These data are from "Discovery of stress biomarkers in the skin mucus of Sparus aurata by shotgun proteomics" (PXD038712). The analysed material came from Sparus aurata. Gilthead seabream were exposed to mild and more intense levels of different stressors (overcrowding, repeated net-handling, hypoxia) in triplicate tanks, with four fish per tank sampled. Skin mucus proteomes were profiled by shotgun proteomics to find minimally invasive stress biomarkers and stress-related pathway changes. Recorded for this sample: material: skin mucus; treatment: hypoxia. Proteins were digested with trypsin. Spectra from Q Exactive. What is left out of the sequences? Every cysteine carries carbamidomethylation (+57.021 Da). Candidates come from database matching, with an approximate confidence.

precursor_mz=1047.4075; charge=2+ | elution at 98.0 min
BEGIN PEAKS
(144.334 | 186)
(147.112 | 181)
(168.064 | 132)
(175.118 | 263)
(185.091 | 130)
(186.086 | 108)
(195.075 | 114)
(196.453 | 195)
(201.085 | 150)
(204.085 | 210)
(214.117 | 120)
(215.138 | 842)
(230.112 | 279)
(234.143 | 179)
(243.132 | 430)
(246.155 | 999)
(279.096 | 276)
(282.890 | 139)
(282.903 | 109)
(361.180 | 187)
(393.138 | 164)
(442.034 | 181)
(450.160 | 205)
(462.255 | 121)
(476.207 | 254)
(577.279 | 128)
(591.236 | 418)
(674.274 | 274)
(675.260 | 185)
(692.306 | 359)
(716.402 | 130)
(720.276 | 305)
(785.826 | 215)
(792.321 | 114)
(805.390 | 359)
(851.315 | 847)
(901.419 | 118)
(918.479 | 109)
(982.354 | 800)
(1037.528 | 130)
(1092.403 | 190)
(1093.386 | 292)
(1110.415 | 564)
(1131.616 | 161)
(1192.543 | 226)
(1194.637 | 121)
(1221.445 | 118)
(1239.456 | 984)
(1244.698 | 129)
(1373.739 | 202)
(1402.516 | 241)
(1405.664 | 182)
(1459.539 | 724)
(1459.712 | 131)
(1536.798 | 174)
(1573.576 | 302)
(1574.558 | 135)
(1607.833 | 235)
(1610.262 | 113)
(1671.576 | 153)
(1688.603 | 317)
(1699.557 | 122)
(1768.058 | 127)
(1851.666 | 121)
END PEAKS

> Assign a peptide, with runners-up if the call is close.
ELYDNGYEQMMEDDDAR
Reliability: near certain
Could also be: nothing close

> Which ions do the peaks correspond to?
175.118 = y1, 215.138 = a2, 243.132 = b2, 246.155 = y2, 279.096 = int(YD), 361.180 = y3, 393.138 = int(YDN), 450.160 = int(YDNG), 476.207 = y4, 591.236 = y5, 674.274 = b6-H2O, 675.260 = b6-NH3, 720.276 = y6, 851.315 = y7, 982.354 = y8, 1092.403 = y9-H2O, 1093.386 = y9-NH3, 1110.415 = y9, 1221.445 = y10-H2O, 1239.456 = y10, 1402.516 = y11, 1459.539 = y12, 1573.576 = y13, 1671.576 = y14-NH3, 1688.603 = y14, 1851.666 = y15

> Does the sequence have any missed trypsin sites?
Missed cleavages: none.

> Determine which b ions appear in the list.
b2.

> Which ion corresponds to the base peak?
The m/z 246.155 peak is y2, meaning the last 2 residues (AR), charge 1+.